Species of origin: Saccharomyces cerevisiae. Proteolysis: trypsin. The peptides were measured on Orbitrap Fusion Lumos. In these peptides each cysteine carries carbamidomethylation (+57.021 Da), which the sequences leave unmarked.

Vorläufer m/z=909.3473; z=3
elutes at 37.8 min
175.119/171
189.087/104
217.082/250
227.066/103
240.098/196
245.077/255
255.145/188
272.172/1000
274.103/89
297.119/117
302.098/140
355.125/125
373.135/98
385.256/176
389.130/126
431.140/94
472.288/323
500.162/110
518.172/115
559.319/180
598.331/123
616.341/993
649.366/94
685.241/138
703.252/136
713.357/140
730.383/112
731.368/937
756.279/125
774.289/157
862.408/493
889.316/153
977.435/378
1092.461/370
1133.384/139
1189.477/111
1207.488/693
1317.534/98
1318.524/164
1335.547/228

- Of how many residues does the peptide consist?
  25 residues in total.

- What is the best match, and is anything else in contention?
    SEGDEGQADDDEQQDDDM[+15.9949]NGSSLPR (confident, 99%)

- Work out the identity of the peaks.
  272.172 y2+
616.341 y6+
472.288 y4+
245.077 int(DE)
217.082 b2+
255.145 y2-NH3+
559.319 y5+
385.256 y3+
175.119 y1+
774.289 b8+
889.316 b9+
713.357 y7-NH3+
302.098 int(EGD)
685.241 b7-H2O+
703.252 b7+
389.130 b4+
756.279 b8-H2O+
355.125 int(DEQ-H2O)
598.331 y6-H2O+
518.172 b5+
730.383 y7+
500.162 b5-H2O+
189.087 a2+
227.066 int(DE-H2O)
373.135 int(DEQ)
431.140 int(EGDE)
274.103 b3+